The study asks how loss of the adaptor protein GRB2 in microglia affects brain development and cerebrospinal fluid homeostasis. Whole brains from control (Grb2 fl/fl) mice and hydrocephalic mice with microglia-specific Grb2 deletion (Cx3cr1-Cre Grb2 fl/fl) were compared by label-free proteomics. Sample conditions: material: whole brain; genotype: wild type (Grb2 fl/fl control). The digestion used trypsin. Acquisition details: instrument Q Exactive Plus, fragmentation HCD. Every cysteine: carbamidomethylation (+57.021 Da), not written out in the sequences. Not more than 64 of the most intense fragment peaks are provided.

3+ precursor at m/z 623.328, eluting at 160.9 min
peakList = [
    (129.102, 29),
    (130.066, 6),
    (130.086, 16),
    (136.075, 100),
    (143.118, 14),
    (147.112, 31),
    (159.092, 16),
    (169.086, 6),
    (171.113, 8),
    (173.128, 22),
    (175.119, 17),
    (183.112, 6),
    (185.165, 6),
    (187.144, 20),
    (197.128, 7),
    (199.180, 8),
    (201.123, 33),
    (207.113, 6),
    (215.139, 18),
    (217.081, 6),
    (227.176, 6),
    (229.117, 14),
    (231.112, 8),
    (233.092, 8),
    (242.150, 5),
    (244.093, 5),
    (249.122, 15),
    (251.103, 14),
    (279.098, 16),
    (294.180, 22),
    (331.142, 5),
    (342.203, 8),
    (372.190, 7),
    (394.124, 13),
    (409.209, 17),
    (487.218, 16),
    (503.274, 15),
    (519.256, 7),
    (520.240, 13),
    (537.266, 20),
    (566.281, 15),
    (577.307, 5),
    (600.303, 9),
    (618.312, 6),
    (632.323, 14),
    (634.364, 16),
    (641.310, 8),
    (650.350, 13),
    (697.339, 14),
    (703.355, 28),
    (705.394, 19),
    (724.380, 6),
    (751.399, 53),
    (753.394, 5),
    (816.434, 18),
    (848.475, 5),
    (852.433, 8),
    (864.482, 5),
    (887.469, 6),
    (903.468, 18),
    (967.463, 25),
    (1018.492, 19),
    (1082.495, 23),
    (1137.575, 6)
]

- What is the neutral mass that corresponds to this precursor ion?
  Take the m/z, subtract 1.00728, multiply what remains by 3, and you get 1866.962 Da.

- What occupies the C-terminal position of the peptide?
  Residue: lysine (K).

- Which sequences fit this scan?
  1. EFLDLLGDTITLQDFK | 0.99

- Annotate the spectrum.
  129.102	y1-H2O
130.086	y1-NH3
147.112	y1
249.122	a2
294.180	y2
342.203	internal LDL
372.190	b3-H2O
409.209	y3
487.218	b4-H2O
519.256	y4-H2O
520.240	y4-NH3
537.266	y4
600.303	b5-H2O
618.312	b5
650.350	y5
751.399	y6
864.482	y7
1137.575	y10

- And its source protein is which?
  Rap1 GTPase-activating protein 2 (Rap1gap2, Q5SVL6), residues 270 to 285.